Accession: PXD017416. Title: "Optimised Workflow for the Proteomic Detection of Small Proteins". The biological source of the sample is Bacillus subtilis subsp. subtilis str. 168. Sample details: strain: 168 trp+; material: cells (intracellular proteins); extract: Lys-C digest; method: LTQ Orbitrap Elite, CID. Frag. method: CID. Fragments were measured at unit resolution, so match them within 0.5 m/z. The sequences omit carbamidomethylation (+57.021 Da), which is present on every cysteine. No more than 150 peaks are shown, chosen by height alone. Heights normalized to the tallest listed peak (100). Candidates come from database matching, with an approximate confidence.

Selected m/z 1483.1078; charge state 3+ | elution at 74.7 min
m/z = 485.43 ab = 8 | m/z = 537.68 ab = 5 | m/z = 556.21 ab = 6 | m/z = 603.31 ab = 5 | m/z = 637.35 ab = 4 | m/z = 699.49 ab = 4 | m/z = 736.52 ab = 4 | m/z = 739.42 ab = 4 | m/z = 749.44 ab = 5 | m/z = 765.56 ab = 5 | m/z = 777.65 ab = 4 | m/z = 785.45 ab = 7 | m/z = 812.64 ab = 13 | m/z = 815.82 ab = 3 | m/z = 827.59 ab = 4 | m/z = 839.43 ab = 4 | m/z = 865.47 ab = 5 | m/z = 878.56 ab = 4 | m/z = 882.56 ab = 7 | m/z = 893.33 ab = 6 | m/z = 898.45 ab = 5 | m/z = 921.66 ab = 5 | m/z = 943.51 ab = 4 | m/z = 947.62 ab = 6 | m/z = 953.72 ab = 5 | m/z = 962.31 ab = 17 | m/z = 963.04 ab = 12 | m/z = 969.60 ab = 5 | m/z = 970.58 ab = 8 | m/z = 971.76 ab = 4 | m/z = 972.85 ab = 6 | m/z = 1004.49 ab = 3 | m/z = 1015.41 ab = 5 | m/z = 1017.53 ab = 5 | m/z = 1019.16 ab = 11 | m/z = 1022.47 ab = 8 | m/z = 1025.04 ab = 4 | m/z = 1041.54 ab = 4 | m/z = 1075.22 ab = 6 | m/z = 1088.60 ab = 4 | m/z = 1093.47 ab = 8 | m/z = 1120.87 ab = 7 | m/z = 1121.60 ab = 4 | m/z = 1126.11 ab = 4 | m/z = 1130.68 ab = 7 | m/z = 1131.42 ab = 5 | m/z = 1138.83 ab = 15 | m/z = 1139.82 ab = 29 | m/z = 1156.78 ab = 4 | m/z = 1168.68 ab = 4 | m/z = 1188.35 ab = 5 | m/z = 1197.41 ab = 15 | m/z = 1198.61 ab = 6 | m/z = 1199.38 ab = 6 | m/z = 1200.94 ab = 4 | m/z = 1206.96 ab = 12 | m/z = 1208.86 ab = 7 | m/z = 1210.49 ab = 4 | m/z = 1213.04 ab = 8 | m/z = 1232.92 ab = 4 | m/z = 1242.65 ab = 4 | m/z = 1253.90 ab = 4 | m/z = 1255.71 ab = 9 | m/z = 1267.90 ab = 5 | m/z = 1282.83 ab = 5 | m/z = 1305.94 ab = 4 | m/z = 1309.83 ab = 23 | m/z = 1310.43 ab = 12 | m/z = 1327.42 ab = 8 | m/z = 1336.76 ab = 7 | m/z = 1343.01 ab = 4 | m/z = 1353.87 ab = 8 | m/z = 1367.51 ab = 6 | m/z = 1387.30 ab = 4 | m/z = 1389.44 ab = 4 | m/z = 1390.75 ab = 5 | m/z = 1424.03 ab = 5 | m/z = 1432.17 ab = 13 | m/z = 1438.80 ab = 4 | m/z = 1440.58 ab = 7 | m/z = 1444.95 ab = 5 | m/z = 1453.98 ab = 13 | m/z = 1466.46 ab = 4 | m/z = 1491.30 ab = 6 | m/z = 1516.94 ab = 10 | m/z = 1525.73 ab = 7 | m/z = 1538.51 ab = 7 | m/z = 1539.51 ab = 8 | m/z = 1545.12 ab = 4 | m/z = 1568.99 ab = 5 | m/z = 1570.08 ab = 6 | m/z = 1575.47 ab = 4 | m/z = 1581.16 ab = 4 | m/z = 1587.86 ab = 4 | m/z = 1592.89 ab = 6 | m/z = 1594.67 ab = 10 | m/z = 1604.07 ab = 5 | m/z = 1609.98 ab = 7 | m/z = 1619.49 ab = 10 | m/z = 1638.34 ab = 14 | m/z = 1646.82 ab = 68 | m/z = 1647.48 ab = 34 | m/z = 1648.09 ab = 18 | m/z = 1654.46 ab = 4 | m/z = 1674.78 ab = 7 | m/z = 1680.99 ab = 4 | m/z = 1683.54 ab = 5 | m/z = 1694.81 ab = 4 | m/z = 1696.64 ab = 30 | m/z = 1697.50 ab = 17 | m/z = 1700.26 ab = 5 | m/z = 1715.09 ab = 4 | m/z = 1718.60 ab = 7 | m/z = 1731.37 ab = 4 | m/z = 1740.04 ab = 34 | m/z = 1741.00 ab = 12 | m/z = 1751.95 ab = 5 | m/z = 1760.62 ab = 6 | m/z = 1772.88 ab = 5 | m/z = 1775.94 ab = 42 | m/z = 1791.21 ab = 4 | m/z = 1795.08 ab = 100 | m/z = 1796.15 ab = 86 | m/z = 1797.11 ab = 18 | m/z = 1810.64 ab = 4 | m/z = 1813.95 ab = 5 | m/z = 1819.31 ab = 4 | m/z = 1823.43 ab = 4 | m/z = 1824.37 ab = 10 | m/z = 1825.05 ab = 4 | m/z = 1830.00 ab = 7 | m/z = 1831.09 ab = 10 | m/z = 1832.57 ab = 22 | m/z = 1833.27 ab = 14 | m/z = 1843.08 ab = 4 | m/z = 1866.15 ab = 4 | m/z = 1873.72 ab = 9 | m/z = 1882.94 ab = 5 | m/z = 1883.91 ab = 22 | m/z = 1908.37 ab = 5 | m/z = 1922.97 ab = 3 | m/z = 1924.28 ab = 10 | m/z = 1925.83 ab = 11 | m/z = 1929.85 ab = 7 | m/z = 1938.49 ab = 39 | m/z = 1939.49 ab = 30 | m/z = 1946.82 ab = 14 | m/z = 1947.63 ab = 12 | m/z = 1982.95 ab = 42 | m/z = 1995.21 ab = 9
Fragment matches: y4 = 485.43 | b5 = 556.21 | y6 = 699.49 | b7 = 785.45 | y7 = 812.64 | y17²⁺ = 962.31 | b9 = 970.58 | b9 iso1 = 971.76 | b22²⁺ = 1206.96 | y34³⁺ = 1255.71 | y23²⁺ = 1309.83 | b24²⁺ = 1327.42 | y14 = 1568.99 | y14 iso1 = 1570.08 | y29²⁺ = 1646.82 | y16 = 1795.08 | y16 iso1 = 1796.15 | y34-H2O²⁺ = 1873.72 | y17 = 1922.97 | b18-NH3 = 1925.83 | y35²⁺ = 1946.82 | y36-H2O²⁺ = 1995.21
ID: PETIDQTNASVSQSQQDLIDQLLKPEVQESLTVLVDQLPK
Reliability: 0.90
Mass error: -0.0 ppm
Matched intensity: 29%
Species: Bacillus subtilis
Measured neutral mass: 4446.302 Da
Order not fixed by the main ion series: P1-D5, N8-A9, S10-V11, S12-D17, L18-L22, P25-E26, V27-V33, V35-D36, Q37-K40